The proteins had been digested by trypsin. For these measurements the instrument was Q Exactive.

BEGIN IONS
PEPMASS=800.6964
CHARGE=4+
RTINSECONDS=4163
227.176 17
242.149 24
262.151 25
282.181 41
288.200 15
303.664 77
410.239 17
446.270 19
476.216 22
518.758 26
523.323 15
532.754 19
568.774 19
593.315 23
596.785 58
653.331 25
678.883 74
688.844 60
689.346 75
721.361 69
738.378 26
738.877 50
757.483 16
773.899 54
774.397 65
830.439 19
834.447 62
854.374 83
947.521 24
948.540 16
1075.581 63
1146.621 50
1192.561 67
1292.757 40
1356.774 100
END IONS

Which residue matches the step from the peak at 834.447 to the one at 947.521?
Spacing 113.074 -> leucine or isoleucine (L/I), residue mass 113.084.

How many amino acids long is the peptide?
It has 32 residues.

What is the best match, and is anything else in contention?
DENGRPANPIAGIAVALLAPIAGALIQM[Oxidation]AISR, probability 0.99

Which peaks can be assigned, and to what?
y2 262.15
y4 446.27
y6 721.36
y7 834.45
y8 947.52
y10 1075.58
y11 1146.62
y13 1356.77
y13^2 678.88
b8 854.37
b9^2 476.22
b10^2 532.75
b12 1192.56
b12^2 596.79
b13^2 653.33
b14^2 688.84
b15^2 738.38
b16^2 773.90
b17^2 830.44
y13-CH4SO 1292.76
internal-LL 227.18
internal-IQ 242.15
internal-PIA 282.18
internal-PIAGA 410.24
internal-PIAGIA 523.32
b14^2 13C 689.35
b16^2 13C 774.40

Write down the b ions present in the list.
b8, b9, b10, b12, b13, b14, b15, b16 and b17.

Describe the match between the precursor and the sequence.
Since the calculated m/z is 800.6960, the error works out to +0.6 ppm.

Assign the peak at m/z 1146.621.
You are looking at y11 at m/z 1146.621, which corresponds to the last 11 residues (AGALIQMAISR), charge 1+.

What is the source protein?
Protease HtpX homolog (htpX, A0AA88ZEG0, Burkholderia cepacia), residues 168 to 199; it is shared, with other genes numbering 1.